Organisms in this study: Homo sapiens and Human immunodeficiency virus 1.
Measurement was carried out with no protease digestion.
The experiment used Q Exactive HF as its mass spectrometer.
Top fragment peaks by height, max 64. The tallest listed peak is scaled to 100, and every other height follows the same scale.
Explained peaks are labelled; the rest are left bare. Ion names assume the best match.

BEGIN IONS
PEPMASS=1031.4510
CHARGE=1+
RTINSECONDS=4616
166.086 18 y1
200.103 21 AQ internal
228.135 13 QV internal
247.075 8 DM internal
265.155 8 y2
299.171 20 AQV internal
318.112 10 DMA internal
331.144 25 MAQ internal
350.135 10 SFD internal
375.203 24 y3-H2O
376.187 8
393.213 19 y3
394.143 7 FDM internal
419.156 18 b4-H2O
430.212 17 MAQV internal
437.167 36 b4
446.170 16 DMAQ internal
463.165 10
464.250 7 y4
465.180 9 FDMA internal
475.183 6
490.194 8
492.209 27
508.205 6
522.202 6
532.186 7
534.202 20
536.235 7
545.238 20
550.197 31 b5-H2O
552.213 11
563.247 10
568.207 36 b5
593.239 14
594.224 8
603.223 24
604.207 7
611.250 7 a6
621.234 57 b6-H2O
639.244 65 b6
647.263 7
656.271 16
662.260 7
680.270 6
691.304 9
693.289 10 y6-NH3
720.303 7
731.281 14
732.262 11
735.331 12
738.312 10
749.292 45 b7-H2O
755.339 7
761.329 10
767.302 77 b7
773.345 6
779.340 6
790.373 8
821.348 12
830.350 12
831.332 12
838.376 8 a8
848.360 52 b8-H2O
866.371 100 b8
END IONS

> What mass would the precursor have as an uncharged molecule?
Take the m/z, subtract 1.00728, multiply what remains by 1, and you get 1030.444 Da.

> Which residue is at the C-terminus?
That is phenylalanine (F).

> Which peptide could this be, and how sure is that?
SSFDMAQVF (confidence 0.99)